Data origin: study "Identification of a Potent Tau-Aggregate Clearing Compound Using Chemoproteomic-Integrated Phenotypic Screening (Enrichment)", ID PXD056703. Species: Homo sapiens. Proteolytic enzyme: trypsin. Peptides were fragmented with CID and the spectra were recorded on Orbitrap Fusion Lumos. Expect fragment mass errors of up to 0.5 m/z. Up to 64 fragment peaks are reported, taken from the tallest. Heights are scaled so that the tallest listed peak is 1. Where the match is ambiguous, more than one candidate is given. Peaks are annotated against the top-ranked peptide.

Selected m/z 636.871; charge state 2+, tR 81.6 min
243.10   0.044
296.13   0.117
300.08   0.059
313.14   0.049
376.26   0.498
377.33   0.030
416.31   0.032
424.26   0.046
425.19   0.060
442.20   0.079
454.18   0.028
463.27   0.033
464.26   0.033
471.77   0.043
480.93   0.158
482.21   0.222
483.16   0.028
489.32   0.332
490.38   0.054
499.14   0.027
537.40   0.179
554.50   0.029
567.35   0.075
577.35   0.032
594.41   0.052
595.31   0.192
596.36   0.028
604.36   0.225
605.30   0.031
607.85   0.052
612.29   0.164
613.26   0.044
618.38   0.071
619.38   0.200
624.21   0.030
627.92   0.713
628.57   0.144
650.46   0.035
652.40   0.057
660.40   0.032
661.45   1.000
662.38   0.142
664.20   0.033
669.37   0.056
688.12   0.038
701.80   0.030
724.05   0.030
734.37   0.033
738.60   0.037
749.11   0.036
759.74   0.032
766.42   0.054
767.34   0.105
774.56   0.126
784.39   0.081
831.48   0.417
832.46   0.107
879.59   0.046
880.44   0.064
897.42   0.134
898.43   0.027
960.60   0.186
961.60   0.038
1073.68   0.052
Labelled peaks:
ion	m/z
y4	661.45
precursor-H2O 2+	627.92
y1	376.26
y6	831.48
y2	489.32
y3	604.36
b5-NH3	482.21
b6-NH3	595.31
y7	960.60
y8 2+	537.40
b6	612.29
y7 2+	480.93
y4 M+1	662.38
b9	897.42
y5	774.56
b3-NH3	296.13
y6 M+1	832.46
b8-NH3	767.34
b8	784.39
b4	442.20
b9-NH3	880.44
b4-NH3	425.19
b7-NH3	652.40
b7	669.37
y2 M+1	490.38
b8-H2O	766.42
y8	1073.68
b3	313.14
b4-H2O	424.26
b6 M+1	613.26
y7 M+1	961.60
y6 2+	416.31
y3 M+1	605.30
y1 M+1	377.33
b6-NH3 M+1	596.36
b5-NH3 M+1	483.16
b5	499.14
b9 M+1	898.43
Match: QALEGLGDLK[+229.1629], 99%
PTMs: a TMT 6/10/11-plex tag on K10 | Theoretical neutral mass: 1271.7288 Da | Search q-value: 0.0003